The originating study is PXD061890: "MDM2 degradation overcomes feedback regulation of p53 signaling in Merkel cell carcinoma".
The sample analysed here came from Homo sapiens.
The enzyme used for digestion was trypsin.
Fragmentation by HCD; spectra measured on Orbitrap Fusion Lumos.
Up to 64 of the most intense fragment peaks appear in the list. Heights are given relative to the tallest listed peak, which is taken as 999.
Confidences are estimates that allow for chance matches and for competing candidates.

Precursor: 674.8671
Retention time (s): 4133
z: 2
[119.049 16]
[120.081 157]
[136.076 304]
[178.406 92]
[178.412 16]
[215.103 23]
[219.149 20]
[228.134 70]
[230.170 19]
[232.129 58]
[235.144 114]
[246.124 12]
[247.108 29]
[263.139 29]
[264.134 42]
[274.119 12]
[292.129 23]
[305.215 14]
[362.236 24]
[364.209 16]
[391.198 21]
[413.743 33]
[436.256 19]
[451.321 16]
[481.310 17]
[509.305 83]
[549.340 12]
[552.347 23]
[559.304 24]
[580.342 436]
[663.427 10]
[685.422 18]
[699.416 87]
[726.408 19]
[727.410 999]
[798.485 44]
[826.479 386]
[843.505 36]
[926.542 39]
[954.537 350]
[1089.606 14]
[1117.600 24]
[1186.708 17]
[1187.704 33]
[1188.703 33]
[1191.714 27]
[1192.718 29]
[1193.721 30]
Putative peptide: (tmtpro)-GFAFVQYVN (high)
Modifications: a TMTpro tag on the N-terminus
Monoisotopic mass: 1347.7148 Da
Explained intensity: 85%
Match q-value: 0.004
Precursor neutral mass: 1347.720 Da
Order not fixed by the main ion series: V8-N9
Peaks accounted for:
120.08,immonium F
136.08,immonium Y
215.10,y2-NH3
228.13,int. VQ
232.13,y2
235.14,int. YV-CO
263.14,int. YV
264.13,int. QY-CO
292.13,int. QY
305.22,whole tag
362.24,b1
391.20,int. VQY
481.31,a2
509.31,b2
552.35,a3
580.34,b3
699.42,a4
727.41,b4
798.49,a5
826.48,b5
926.54,a6
954.54,b6
1089.61,a7
1117.60,b7